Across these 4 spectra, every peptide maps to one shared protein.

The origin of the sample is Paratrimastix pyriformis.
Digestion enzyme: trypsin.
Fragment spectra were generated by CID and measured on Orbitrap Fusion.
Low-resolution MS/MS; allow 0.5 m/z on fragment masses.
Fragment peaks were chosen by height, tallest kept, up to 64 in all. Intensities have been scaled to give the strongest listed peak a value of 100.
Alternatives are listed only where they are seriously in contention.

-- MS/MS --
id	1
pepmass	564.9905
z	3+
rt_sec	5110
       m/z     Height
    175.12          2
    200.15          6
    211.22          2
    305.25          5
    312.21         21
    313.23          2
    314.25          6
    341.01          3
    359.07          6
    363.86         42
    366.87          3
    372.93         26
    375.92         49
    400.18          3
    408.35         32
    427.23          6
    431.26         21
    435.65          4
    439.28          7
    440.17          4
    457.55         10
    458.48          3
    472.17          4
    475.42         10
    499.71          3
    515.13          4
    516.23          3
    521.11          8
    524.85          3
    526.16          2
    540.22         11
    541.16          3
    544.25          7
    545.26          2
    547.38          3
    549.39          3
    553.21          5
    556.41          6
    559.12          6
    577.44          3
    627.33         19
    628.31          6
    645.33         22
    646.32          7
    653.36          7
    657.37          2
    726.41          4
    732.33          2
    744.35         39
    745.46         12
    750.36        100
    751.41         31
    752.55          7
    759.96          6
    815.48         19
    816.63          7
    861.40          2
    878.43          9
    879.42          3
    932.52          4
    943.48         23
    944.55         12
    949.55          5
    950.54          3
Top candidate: (tmt)-NISTVAQPLLDHR (99%)
Fragment matches: 175.12 y1 | 312.21 y2 | 372.93 b5^2 | 375.92 y6^2 | 408.35 b6^2 | 427.23 y3 | 439.28 b2-H2O | 475.42 y8^2 | 521.11 b8^2 | 524.85 y9^2 | 540.22 y4 | 541.16 y4 isotope | 544.25 b3 | 545.26 b3 isotope | 577.44 b9^2 | 627.33 b4-H2O | 645.33 b4 | 646.32 b4 isotope | 653.36 y5 | 726.41 b5-H2O | 732.33 y6-H2O | 744.35 b5 | 745.46 b5 isotope | 750.36 y6 | 751.41 y6 isotope | 759.96 b12^2 | 815.48 b6 | 816.63 b6 isotope | 878.43 y7 | 879.42 y7 isotope | 943.48 b7 | 944.55 b7 isotope | 949.55 y8 | 950.54 y8 isotope

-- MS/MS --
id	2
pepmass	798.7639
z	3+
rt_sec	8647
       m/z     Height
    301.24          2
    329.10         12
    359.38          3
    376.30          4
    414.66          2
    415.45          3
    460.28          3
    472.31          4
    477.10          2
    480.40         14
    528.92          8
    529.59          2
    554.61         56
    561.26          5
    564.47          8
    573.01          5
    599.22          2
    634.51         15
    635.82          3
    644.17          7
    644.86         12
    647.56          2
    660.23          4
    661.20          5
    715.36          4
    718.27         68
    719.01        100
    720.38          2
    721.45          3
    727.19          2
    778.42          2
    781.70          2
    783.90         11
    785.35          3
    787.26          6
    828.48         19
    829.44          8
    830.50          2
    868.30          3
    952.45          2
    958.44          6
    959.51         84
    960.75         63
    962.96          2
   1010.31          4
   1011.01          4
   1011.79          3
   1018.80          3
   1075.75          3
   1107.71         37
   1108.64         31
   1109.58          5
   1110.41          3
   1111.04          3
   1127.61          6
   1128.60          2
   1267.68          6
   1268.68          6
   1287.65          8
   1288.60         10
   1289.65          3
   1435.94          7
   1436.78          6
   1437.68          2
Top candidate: (tmt)-ETTPGLMPAC(cam)PPQLAEILAR (99%)
Fragment matches: 460.28 b2 | 472.31 y4 | 480.40 b7^2 | 554.61 y10^2 | 561.26 b3 | 564.47 b9^2 | 634.51 y11^2 | 715.36 b5 | 718.27 y13^2 | 783.90 y14^2 | 785.35 y7 | 828.48 b6 | 829.44 b6 isotope | 959.51 b7 | 1107.71 y10 | 1108.64 y10 isotope | 1127.61 b9 | 1128.60 b9 isotope | 1267.68 y11 | 1268.68 y11 isotope | 1287.65 b10

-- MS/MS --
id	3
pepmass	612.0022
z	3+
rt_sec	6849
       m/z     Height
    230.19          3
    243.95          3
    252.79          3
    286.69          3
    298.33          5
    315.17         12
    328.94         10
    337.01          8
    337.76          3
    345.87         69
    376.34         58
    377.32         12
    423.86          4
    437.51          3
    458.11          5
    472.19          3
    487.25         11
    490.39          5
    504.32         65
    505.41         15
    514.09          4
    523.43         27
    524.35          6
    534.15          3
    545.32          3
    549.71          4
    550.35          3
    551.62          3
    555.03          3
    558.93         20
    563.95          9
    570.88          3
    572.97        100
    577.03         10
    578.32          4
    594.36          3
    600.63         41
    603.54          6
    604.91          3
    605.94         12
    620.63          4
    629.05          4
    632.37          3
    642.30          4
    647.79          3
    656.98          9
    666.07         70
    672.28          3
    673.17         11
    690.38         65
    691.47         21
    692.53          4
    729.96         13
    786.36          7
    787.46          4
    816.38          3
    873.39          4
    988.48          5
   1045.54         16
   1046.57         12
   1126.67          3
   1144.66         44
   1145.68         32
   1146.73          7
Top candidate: (tmt)-IEQWSDGVWQK(tmt) (99%)
Fragment matches: 252.79 y2^2 | 345.87 y3^2 | 376.34 y1 | 377.32 y1 isotope | 423.86 y5^2 | 487.25 y2-NH3 | 504.32 y2 | 505.41 y2 isotope | 523.43 b7^2 | 563.95 b8-H2O^2 | 572.97 b8^2 | 605.94 prec-H2O^3 | 656.98 b9-H2O^2 | 666.07 b9^2 | 690.38 y3 | 691.47 y3 isotope | 729.96 b10^2 | 988.48 b6 | 1045.54 b7 | 1046.57 b7 isotope | 1144.66 b8 | 1145.68 b8 isotope

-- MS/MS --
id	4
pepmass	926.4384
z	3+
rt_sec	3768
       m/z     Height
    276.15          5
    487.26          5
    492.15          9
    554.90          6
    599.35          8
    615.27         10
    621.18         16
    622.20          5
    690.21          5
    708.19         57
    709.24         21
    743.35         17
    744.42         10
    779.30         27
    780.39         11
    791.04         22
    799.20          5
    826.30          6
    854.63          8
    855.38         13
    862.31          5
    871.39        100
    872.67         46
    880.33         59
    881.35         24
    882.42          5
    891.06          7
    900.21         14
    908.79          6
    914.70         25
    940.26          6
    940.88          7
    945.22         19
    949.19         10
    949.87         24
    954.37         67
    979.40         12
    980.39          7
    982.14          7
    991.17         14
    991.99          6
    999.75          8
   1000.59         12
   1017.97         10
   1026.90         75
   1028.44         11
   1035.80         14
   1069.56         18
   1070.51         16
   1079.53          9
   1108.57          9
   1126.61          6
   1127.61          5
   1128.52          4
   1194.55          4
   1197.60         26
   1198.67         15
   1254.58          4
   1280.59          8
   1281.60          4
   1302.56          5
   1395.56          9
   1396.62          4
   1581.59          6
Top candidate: (tmt)-VGTQQQPTGAGQDGDEVTASETDTR (99%)
Fragment matches: 276.15 y2 | 487.26 b3 | 492.15 y4 | 599.35 b10^2 | 615.27 b4 | 621.18 y5 | 622.20 y5 isotope | 690.21 y6-H2O | 708.19 y6 | 709.24 y6 isotope | 743.35 b5 | 744.42 b5 isotope | 779.30 y7 | 780.39 y7 isotope | 791.04 y15^2 | 854.63 y17^2 | 862.31 y8-H2O | 871.39 b6 | 880.33 y8 | 881.35 y8 isotope | 891.06 b16-H2O^2 | 900.21 b16^2 | 949.87 b17^2 | 954.37 y19^2 | 979.40 y9 | 980.39 y9 isotope | 991.17 b18-H2O^2 | 999.75 b18^2 | 1017.97 y20^2 | 1026.90 b19-H2O^2 | 1035.80 b19^2 | 1069.56 b8 | 1108.57 b9-H2O or y10 | 1126.61 b9 | 1127.61 b9 isotope | 1197.60 b10 | 1198.67 b10 isotope | 1254.58 b11 | 1280.59 y12 | 1281.60 y12 isotope | 1302.56 b24^2 | 1395.56 y13 | 1396.62 y13 isotope

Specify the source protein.
Glycosyl group 1 family protein (PAPYR_8754, A0ABQ8UA14).